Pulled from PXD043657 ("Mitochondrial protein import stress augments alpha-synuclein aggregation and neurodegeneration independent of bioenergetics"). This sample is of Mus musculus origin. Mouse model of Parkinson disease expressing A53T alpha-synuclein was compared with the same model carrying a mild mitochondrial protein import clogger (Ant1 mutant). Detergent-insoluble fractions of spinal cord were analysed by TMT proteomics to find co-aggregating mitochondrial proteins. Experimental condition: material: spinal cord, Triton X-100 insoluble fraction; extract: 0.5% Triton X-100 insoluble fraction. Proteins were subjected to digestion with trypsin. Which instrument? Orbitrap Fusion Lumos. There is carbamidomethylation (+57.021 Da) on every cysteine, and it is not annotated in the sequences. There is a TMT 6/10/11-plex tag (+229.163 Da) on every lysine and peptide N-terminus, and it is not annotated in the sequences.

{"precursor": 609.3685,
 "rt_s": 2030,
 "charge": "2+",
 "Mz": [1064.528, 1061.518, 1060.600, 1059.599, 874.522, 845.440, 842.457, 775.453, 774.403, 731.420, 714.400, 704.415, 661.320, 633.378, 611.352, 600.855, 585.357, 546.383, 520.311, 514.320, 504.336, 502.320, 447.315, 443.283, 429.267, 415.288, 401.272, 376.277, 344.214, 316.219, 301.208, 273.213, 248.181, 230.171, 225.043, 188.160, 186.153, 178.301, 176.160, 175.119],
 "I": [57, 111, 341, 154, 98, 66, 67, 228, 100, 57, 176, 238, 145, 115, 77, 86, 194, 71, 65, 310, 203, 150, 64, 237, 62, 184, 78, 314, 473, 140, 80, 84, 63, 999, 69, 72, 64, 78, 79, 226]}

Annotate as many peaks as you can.
230.171 (intact tag); 344.214 (b1); 376.277 (y1); 514.320 (b3); 704.415 (y4); 443.283 (b2); 775.453 (y5); 504.336 (y2); 585.357 (b4); 415.288 (a2); 714.400 (b5); 316.219 (a1); 633.378 (y3); 874.522 (y6); 600.855 (precursor-NH3^2+); 842.457 (b6)

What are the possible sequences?
NVAAEQK
Probability: 99%

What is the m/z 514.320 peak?
m/z 514.320 corresponds to b3, i.e. the first 3 residues (NVA), charge 1+.

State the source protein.
BAG family molecular chaperone regulator 3 (Bag3, Q9JLV1), residues 394 to 400.

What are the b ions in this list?
b1, b2, b3, b4, b5 and b6.